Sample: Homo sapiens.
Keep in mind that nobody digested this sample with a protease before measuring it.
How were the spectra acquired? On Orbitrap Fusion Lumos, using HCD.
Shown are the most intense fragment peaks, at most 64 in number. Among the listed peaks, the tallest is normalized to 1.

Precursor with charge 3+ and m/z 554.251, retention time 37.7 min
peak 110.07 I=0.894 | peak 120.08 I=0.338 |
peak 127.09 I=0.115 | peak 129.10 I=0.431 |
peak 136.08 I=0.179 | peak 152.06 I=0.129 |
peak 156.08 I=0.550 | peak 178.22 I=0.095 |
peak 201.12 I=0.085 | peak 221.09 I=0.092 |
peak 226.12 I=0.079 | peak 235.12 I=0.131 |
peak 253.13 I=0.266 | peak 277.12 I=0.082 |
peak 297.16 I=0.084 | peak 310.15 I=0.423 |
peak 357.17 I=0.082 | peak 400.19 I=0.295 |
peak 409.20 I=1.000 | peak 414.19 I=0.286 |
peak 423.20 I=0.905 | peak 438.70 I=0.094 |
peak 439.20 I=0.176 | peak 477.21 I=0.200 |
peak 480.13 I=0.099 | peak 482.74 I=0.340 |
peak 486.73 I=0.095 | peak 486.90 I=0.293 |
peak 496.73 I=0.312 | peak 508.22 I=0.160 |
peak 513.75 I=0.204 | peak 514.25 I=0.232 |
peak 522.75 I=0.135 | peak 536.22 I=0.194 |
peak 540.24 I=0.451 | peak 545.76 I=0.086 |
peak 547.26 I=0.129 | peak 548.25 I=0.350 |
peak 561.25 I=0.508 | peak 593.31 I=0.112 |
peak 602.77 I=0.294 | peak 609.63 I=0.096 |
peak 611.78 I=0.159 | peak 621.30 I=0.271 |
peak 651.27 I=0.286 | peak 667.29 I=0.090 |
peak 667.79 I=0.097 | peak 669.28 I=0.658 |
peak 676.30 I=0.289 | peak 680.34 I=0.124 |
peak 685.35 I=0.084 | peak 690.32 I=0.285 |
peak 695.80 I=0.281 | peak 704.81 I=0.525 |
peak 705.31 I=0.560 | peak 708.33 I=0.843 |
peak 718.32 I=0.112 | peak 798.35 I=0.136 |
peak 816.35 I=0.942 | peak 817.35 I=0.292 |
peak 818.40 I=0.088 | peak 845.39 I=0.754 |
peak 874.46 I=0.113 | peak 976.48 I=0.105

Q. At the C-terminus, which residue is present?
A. Histidine, i.e. H.

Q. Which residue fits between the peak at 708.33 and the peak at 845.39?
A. Here the gap is 137.06, a match for histidine (H) with its residue mass of 137.06.

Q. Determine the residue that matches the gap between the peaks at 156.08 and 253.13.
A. With a residue mass of 97.05, proline (P) matches the gap of 97.05.

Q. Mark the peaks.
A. 156.08 = y1, 253.13 = y2, 310.15 = y3, 439.20 = y4, 540.24 = y5, 669.28 = y6, 816.35 = y7, 477.21 = y8(2+), 486.90 = y12(3+), 621.30 = b5, 708.33 = b6, 845.39 = b7, 423.20 = b7(2+), 496.73 = b8(2+), 561.25 = b9(2+), 611.78 = b10(2+), 676.30 = b11(2+), 704.81 = b12(2+), 235.12 = y2-H2O, 651.27 = y6-H2O, 798.35 = y7-H2O, 690.32 = b6-H2O, 414.19 = b7-H2O(2+), 602.77 = b10-H2O(2+), 667.29 = b11-H2O(2+), 695.80 = b12-H2O(2+), 593.31 = a5, 680.34 = a6, 548.25 = parent-H2O(3+), 277.12 = internal-FE, 110.07 = immonium H, 120.08 = immonium F, 136.08 = immonium Y, 667.79 = b11-H2O(2+) M+1, 705.31 = b12(2+) M+1

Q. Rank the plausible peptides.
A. SDRYVSHFETEGPH
Chance of being right: 0.99
Close rivals: none found